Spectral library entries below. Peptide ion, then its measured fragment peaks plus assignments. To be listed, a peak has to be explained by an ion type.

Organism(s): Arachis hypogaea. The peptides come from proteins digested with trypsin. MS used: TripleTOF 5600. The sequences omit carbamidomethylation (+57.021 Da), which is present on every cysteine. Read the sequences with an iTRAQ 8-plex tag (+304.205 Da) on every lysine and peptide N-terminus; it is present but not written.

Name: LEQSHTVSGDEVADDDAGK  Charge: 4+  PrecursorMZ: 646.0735
110.069 22 imm H
418.298 35 b1
451.315 69 y1
508.352 31 y2
547.337 37 b2
579.389 33 y3
679.859 39 b10²⁺
694.416 18 y4
762.433 23 b4
881.479 20 b5-H2O
899.485 30 b5
982.528 39 b6-H2O
1000.547 33 b6
1469.719 23 b11-H2O
1487.749 100 b11
1586.812 53 b12
Probability: 99%

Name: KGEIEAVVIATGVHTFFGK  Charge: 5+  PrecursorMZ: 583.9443
451.308 39 y1
462.301 24 b3²⁺
508.340 22 y2
618.864 89 b6²⁺
655.406 35 y3
668.400 52 b7²⁺
802.476 19 y4
903.523 26 y5
923.562 40 b3
1165.695 100 b5
1368.746 26 y10
1434.856 39 b8
Probability: 99%

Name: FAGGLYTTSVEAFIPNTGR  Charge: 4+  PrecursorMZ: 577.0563
136.073 38 imm Y
158.089 5 y1-NH3
175.116 10 y1
187.107 4 internal SV
229.117 6 internal VE
272.644 7 y5²⁺
333.184 6 y3
424.281 5 a1
430.201 5 y4-NH3
447.220 5 internal VEAF
447.240 12 y4
452.281 20 b1
523.315 8 b2
527.258 7 y5-NH3
544.283 100 y5
580.341 11 b3
637.369 37 b4
657.357 9 y6
722.449 7 a5
750.447 28 b5
804.431 7 y7
875.485 7 y8
913.503 15 b6
996.556 6 b7-H2O
1014.545 6 b7
1184.627 6 b9-H2O
Probability: 99%

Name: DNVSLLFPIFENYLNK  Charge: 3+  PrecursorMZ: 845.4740
136.075 44 imm Y
183.148 53 internal PI-CO
211.143 30 internal PI
305.214 20 intact tag
420.246 24 b1
451.318 48 y1
534.283 39 b2
565.362 35 y2
633.345 54 b3
678.454 21 y3
702.380 46 b4-H2O
720.375 34 b4
815.466 21 b5-H2O
833.475 80 b5
946.559 100 b6
955.535 18 y5
1093.610 49 b7
Probability: 99%